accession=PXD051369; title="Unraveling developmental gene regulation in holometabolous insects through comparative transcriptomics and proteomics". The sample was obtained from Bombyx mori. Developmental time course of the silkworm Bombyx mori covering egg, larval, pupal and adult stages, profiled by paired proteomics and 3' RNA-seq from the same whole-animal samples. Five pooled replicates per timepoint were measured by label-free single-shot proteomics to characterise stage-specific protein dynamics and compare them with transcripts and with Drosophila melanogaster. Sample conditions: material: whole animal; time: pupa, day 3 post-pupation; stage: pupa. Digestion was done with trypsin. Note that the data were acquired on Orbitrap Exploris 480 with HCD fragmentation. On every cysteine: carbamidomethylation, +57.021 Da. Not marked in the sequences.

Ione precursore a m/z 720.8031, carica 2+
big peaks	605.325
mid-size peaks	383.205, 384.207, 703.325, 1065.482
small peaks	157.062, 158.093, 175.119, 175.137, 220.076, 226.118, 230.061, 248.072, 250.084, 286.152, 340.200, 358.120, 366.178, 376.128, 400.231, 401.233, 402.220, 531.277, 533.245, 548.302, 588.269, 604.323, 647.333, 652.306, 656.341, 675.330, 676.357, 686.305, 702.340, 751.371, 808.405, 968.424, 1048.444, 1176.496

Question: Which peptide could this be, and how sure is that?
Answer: CSQPCGVGYQER, very high

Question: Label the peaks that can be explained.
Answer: 158.09 -> y1-NH3, 175.12 -> y1, 220.08 -> a2, 230.06 -> b2-H2O, 248.07 -> b2, 286.15 -> y2-H2O, 358.12 -> b3-H2O, 376.13 -> b3, 533.25 -> y9++, 588.27 -> y10-H2O++, 652.31 -> y5, 751.37 -> y6, 808.41 -> y7, 968.42 -> y8, 1048.44 -> y9-NH3, 1065.48 -> y9, 1176.50 -> y10-NH3

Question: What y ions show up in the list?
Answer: y1, y5, y6, y7, y8 and y9.